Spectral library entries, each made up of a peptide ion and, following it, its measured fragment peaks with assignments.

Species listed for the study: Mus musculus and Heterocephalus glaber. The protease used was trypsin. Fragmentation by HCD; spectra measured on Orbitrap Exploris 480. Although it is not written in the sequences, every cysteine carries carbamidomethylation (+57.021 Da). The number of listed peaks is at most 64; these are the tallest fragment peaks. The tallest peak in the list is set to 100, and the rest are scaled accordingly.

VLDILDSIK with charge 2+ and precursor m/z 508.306
124.072 6 / 185.166 12 <a2> / 227.937 100 / 227.968 11 / 347.229 7 <y3>
688.430 7 <y6> / 754.327 6 / 803.455 23 <y7> / 857.485 5 / 916.521 8 <y8>
How sure: almost certain, 99%

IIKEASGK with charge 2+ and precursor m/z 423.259
129.102 24 <y1-H2O> / 130.087 3 <y1-NH3> / 146.888 2 / 199.181 48 <a2> / 204.134 4 <y2>
227.176 7 <b2> / 227.927 8 / 227.958 11 / 242.186 3 <int. IK> / 291.167 10 <y3>
296.529 3 / 301.661 5 <y6-NH3 2+> / 310.174 12 <y6 2+> / 339.683 3 / 360.835 3
362.204 18 <y4> / 366.718 11 <y7 2+> / 473.236 11 <y5-H2O> / 491.245 36 <y5> / 601.330 8 <y6-H2O>
619.342 100 <y6> / 695.832 2 / 732.426 36 <y7>
How sure: almost certain, 99%

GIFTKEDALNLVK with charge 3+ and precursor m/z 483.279
110.071 22 / 114.056 5 / 120.081 26 <Imm-F> / 129.102 78 <y1-H2O> / 129.114 5
130.087 12 <y1-NH3> / 136.077 5 / 143.118 100 <a2> / 143.133 4 / 147.113 17 <y1>
169.134 11 / 171.113 14 <b2> / 176.108 5 / 186.124 21 / 197.129 11
200.139 4 / 218.149 6 / 221.129 10 / 227.923 9 / 227.955 32
228.135 7 / 230.151 9 / 232.141 21 / 244.093 6 / 246.182 10 <y2>
251.152 4 / 310.214 4 / 333.192 6 / 357.178 9 / 412.256 4 <int. ALNL>
420.174 20 / 473.309 9 <y4> / 476.717 9 / 477.221 11 / 477.899 5
494.236 8 / 506.794 5 <y9-NH3 2+> / 515.300 18 <y9 2+> / 557.302 5 / 565.826 9 <y10 2+>
574.323 10 / 574.781 19 / 586.387 4 <y5> / 621.296 5 / 639.360 20 <y11 2+>
649.296 11 / 657.437 6 <y6> / 687.408 15 / 692.328 4 / 702.286 21
772.458 16 <y7> / 784.428 5 / 839.343 14 / 883.496 4 <y8-H2O> / 901.503 29 <y8>
902.494 13 / 917.418 5 / 919.455 8 / 952.423 16 / 953.439 8
1029.604 10 <y9> / 1033.548 4 / 1148.574 4 / 1149.570 5
How sure: almost certain, 99%